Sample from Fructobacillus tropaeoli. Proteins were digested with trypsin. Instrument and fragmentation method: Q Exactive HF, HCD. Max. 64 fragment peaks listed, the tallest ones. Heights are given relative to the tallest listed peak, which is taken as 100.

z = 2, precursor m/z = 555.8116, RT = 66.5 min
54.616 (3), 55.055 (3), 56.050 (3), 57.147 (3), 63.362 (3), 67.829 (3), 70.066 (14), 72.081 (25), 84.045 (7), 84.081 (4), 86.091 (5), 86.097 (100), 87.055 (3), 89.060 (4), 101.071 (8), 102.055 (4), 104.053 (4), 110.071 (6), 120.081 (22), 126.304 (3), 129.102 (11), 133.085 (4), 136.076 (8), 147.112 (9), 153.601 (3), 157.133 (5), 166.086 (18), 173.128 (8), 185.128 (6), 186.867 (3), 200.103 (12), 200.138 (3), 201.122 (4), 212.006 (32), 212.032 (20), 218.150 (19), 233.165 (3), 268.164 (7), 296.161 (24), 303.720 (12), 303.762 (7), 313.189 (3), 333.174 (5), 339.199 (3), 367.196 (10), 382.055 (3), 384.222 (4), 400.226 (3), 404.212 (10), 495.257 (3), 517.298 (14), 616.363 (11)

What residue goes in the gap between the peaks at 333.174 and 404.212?
The gap equals 71.038 and corresponds to alanine (A), which has a residue mass of 71.037.

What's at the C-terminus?
K, lysine.

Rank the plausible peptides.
{"[Gln->pyro-Glu]-QALAQVLADAK": "99%"}

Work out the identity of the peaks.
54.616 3 n/a
55.055 3 n/a
56.050 3 n/a
57.147 3 n/a
63.362 3 n/a
67.829 3 n/a
70.066 14 n/a
72.081 25 imm. V
84.045 7 a1
84.081 4 imm. K-17
86.091 5 n/a
86.097 100 imm. L/I
87.055 3 n/a
89.060 4 n/a
101.071 8 imm. Q
102.055 4 n/a
104.053 4 n/a
110.071 6 n/a
120.081 22 n/a
126.304 3 n/a
129.102 11 y1-18
133.085 4 n/a
136.076 8 n/a
147.112 9 y1
153.601 3 n/a
157.133 5 internal AL-28
166.086 18 n/a
173.128 8 n/a
185.128 6 internal AL
186.867 3 n/a
200.103 12 internal AQ
200.138 3 y2-18
201.122 4 y2-17
212.006 32 n/a
212.032 20 n/a
218.150 19 y2
233.165 3 n/a
268.164 7 a3
296.161 24 b3
303.720 12 n/a
303.762 7 n/a
313.189 3 n/a
333.174 5 y3
339.199 3 a4
367.196 10 b4
382.055 3 n/a
384.222 4 internal ALAQ
400.226 3 n/a
404.212 10 y4
495.257 3 b5
517.298 14 y5
616.363 11 y6

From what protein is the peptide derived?
Uncharacterized protein (FTRO_0012320, A0A3F3GYR3), residues 31 to 41 (not unique: other genes encoding it, 1).